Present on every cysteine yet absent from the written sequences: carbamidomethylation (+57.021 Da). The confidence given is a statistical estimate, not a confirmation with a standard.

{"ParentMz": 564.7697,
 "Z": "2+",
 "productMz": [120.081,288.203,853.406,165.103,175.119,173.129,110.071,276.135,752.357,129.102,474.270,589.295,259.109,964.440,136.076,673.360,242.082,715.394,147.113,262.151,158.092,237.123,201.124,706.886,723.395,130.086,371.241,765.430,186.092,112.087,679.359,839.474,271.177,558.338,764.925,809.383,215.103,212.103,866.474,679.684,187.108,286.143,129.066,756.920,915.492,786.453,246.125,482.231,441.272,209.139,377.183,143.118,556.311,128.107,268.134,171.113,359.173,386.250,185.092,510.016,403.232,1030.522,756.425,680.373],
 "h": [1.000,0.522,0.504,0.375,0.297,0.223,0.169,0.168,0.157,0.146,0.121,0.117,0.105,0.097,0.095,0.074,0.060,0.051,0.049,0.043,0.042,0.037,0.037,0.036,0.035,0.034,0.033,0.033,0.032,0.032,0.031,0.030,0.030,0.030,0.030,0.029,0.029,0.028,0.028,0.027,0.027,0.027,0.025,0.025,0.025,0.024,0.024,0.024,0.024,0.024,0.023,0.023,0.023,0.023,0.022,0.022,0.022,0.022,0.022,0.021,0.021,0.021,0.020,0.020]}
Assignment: FQTYDADLR
ID confidence: firm, 99%
Elemental formula: C50H73N13O17
Calculated mass: 1127.5247 Da
Error: +0.1 ppm
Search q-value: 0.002
Measured neutral mass: 1127.525 Da
Cleavage: one end was not made by the enzyme
Stretches of unproven order: F1-Q2
What each peak is:
175.12  y1
288.20  y2
403.23  y3
474.27  y4
589.30  y5
752.36  y6
853.41  y7
276.14  b2
377.18  b3
158.09  y1-NH3
271.18  y2-NH3
286.14  y5-H2O²⁺
964.44  y8-NH3
482.23  y8-H2O²⁺
259.11  b2-NH3
359.17  b3-H2O
112.09  immonium R-NH3
120.08  immonium F
136.08  immonium Y

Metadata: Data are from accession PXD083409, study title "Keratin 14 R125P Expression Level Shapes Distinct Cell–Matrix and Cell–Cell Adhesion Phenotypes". Taxon: Homo sapiens. The proteins had been digested by trypsin. Measurements were performed with Q Exactive HF as the instrument.